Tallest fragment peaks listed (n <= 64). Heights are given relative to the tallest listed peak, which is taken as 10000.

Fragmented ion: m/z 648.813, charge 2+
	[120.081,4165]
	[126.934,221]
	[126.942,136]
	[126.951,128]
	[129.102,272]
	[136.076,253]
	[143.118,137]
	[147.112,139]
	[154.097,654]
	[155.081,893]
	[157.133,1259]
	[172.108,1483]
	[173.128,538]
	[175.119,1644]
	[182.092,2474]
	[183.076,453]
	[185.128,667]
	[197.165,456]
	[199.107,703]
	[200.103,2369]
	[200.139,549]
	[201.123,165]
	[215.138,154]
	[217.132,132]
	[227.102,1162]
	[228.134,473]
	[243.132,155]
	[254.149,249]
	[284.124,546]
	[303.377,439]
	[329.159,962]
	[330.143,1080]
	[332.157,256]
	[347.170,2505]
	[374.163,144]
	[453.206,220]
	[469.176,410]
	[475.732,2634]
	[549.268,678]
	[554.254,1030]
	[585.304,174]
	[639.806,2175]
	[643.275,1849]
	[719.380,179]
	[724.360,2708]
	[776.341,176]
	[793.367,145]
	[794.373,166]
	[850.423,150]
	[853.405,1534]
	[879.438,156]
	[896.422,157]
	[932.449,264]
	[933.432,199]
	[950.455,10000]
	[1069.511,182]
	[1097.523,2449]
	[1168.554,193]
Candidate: QAFPEGLTYDR [confident, 99%]
Modifications: none
Calculated monoisotopic mass: 1295.6146 Da
Cleavages seen: 8 of 10
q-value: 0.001
Stretches of unproven order: G6-L7, Y9-D10
Ions assigned:
	[120.081,4165] immonium F
	[126.934,221] none
	[126.942,136] none
	[126.951,128] none
	[129.102,272] none
	[136.076,253] immonium Y
	[143.118,137] none
	[147.112,139] none
	[154.097,654] none
	[155.081,893] none
	[157.133,1259] none
	[172.108,1483] a2
	[173.128,538] none
	[175.119,1644] y1
	[182.092,2474] b2-H2O
	[183.076,453] b2-NH3
	[185.128,667] none
	[197.165,456] none
	[199.107,703] int. PE-CO
	[200.103,2369] b2
	[200.139,549] none
	[201.123,165] none
	[215.138,154] int. LT
	[217.132,132] none
	[227.102,1162] int. PE
	[228.134,473] none
	[243.132,155] none
	[254.149,249] none
	[284.124,546] int. PEG
	[303.377,439] none
	[329.159,962] b3-H2O
	[330.143,1080] b3-NH3
	[332.157,256] none
	[347.170,2505] b3
	[374.163,144] none
	[453.206,220] y3
	[469.176,410] none
	[475.732,2634] y8^2
	[549.268,678] y9^2
	[554.254,1030] y4
	[585.304,174] none
	[639.806,2175] prec-H2O^2
	[643.275,1849] none
	[719.380,179] none
	[724.360,2708] y6
	[776.341,176] none
	[793.367,145] none
	[794.373,166] none
	[850.423,150] none
	[853.405,1534] y7
	[879.438,156] none
	[896.422,157] none
	[932.449,264] y8-H2O
	[933.432,199] y8-NH3
	[950.455,10000] y8
	[1069.511,182] none
	[1097.523,2449] y9
	[1168.554,193] y10

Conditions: Enzymatic digestion was performed using trypsin. Spectra were acquired by HCD fragmentation.